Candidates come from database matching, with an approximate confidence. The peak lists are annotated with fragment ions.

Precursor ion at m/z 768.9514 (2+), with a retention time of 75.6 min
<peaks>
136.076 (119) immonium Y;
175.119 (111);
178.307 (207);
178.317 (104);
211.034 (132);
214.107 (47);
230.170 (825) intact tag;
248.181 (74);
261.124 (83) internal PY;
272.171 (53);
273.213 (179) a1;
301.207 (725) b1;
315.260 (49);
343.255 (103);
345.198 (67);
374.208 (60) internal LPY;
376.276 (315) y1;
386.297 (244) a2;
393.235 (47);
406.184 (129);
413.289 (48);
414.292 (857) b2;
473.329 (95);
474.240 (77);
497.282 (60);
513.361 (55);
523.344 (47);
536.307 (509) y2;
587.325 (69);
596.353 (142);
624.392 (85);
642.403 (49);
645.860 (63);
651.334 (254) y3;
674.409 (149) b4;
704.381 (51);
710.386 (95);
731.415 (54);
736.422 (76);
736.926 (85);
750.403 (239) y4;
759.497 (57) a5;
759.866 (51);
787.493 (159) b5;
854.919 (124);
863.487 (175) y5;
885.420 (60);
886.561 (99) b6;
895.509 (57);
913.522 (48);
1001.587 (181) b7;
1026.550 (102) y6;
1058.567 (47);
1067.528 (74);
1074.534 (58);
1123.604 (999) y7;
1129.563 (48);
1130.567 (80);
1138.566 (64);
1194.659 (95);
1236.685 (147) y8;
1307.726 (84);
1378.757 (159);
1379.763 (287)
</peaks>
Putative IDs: {"[+229.1629]-ALPYIVDC[+57.0215]K[+229.1629]": "99%"}
Formula: C65[13C]8H119N13[15N]2O18S; Explained intensity: 64%; Backbone bonds with an ion: 8 of 8

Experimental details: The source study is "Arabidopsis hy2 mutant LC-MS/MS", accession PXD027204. Species: Arabidopsis thaliana. Sample details: strain: Col-4; material: seedlings; genotype: wild type; medium: half-strength Murashige and Skoog, 1% sucrose, agar; fraction: 5. Digestion protease: trypsin. Instrument and fragmentation method: Orbitrap Fusion Lumos, HCD.